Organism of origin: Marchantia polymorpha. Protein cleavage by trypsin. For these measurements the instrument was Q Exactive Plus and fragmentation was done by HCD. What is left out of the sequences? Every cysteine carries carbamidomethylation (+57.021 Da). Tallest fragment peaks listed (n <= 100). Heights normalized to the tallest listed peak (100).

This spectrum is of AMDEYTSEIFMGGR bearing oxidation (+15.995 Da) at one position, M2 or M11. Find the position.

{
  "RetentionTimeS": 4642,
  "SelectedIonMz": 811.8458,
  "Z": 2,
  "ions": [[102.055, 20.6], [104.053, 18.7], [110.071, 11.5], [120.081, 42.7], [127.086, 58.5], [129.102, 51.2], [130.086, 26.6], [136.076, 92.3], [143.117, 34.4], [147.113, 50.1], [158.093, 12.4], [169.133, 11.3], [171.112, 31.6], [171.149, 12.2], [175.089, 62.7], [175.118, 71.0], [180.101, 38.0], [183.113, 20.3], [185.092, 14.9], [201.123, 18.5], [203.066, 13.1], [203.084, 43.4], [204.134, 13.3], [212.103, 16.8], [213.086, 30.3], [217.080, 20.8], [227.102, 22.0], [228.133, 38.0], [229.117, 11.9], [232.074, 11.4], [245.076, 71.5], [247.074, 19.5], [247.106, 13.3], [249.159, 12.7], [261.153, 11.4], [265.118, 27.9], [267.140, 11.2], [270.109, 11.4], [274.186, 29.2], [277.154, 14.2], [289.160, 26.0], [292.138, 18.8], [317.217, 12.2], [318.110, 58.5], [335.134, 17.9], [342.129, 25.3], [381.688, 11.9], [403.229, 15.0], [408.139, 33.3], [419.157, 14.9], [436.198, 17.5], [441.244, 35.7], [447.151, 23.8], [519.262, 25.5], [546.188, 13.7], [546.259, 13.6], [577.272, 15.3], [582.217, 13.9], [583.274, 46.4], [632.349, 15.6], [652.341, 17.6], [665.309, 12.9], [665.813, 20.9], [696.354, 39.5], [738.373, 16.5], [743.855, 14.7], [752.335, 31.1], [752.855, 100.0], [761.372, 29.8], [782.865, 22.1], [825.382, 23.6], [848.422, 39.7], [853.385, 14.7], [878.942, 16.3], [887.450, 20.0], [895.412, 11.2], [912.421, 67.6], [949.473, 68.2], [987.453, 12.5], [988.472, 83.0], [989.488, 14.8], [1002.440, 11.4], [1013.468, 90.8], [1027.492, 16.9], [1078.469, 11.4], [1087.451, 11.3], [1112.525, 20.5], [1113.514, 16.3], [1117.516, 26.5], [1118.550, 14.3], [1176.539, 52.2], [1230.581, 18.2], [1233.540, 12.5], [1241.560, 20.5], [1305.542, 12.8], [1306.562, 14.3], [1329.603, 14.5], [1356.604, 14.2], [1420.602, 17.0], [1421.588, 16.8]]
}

The answer is M11, corresponding to AMDEYTSEIFM(ox)GGR. What is seen for b3+ at 318.110, y8+ at 912.421 and y9+ at 1013.468 fits M11 and does not fit M2.

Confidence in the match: 0.99
Labelled peaks: 175.118 y1+, 289.160 y3+, 436.198 y4+, 583.274 y5+, 696.354 y6+, 825.382 y7+, 912.421 y8+, 1013.468 y9+, 1176.539 y10+, 1420.602 y12+, 203.084 b2+, 318.110 b3+, 447.151 b4+, 158.093 y1-NH3+, 519.262 y5-CH4SO+, 632.349 y6-CH4SO+, 848.422 y8-CH4SO+, 949.473 y9-CH4SO+, 1356.604 y12-CH4SO+, 175.089 a2+, 419.157 a4+, 408.139 internal DEY, 102.055 immonium E, 104.053 immonium M, 120.081 immonium F, 136.076 immonium Y